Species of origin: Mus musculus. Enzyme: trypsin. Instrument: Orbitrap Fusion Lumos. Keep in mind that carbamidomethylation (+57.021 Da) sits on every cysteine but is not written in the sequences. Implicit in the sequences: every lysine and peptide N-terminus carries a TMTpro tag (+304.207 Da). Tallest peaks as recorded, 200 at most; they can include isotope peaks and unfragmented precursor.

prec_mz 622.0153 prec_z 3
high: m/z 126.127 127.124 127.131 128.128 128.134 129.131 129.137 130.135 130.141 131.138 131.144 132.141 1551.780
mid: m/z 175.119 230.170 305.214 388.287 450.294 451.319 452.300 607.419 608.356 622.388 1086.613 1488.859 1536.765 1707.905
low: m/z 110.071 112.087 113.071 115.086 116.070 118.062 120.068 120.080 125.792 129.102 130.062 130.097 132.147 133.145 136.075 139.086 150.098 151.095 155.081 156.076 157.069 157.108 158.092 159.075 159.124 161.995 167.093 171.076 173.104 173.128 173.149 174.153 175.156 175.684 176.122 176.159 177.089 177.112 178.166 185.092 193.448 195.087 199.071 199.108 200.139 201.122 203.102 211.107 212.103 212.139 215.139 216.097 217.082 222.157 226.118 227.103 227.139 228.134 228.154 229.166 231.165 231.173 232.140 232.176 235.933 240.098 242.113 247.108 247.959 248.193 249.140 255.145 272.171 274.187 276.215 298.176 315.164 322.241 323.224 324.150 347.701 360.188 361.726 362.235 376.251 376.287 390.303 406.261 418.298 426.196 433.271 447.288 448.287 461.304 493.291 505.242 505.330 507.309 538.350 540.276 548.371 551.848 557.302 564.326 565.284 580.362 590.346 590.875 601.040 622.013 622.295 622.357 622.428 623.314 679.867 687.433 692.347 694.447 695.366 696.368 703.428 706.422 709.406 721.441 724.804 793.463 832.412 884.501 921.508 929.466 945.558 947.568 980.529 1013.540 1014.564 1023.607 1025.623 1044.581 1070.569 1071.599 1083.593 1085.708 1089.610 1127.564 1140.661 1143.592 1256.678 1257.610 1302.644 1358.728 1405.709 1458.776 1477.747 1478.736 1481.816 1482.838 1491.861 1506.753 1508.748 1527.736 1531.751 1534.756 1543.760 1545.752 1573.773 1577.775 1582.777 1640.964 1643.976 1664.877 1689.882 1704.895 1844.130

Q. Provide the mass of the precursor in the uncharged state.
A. 1863.024 Da, which is the difference m/z − 1.00728 multiplied by 3.

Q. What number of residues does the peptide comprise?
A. Peptide length = 10 residues.

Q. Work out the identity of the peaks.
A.
175.119: y1 +R
607.419: y2 +K
361.726: y3²⁺ +D
980.529: y5 +EE
1143.592: y6 +Y
1256.678: y7 +I
1458.776: y9 +TT
406.261: b1 +T
507.309: b2 +T
608.356: b3 +T
721.441: b4 +I
884.501: b5 +Y
1013.540: b6 +E
1257.610: b8 +ED
157.108: y1-H2O
158.092: y1-NH3
590.346: b3-H2O
703.428: b4-H2O
580.362: a3
622.013: precursor³⁺
112.087: R-NH3 immonium
136.075: Y immonium
305.214: intact tag
126.127: reporter ion
127.124: reporter ion
127.131: reporter ion
128.128: reporter ion
128.134: reporter ion
129.131: reporter ion
129.137: reporter ion
130.135: reporter ion
130.141: reporter ion
131.138: reporter ion
131.144: reporter ion
132.141: reporter ion
132.147: reporter ion
133.145: reporter ion
176.122: y1 iso1

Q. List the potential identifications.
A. TTTIYEEDKR (firm)

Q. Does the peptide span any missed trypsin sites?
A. Total missed: 1 (after K9).